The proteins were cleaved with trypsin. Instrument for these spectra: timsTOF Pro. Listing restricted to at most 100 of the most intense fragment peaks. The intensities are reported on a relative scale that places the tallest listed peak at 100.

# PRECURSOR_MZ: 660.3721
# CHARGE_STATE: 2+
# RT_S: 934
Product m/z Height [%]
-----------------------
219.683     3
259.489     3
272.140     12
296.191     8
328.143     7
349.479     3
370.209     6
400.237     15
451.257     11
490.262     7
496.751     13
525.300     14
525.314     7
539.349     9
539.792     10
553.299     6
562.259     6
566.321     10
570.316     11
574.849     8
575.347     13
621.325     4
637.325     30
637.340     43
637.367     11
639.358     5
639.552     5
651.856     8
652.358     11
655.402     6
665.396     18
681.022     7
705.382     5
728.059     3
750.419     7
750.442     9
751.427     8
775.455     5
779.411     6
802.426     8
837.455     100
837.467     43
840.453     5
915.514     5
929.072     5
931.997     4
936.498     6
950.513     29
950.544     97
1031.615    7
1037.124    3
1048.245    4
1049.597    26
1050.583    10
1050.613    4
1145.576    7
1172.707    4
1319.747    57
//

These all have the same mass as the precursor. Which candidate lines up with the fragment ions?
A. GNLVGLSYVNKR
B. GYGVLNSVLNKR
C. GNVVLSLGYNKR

Answer: C
In terms of matched b and y ions, the counts are 1 for A, 1 for B and 9 for C.

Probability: 0.99
Assigned peaks:
* 637.340 = y5
* 750.419 = y6
* 837.455 = y7
* 950.544 = y8
* 1049.597 = y9
* 525.314 = y9^2+
* 574.849 = y10^2+
* 370.209 = b4
* 570.316 = b6
* 400.237 = y3-NH3
* 1031.615 = y9-H2O
* 566.321 = y10-NH3^2+
* 553.299 = b6-NH3
* 665.396 = b7-H2O
* 651.856 = parent-NH3^2+
* 1319.747 = parent
* 652.358 = parent-NH3^2+ isotope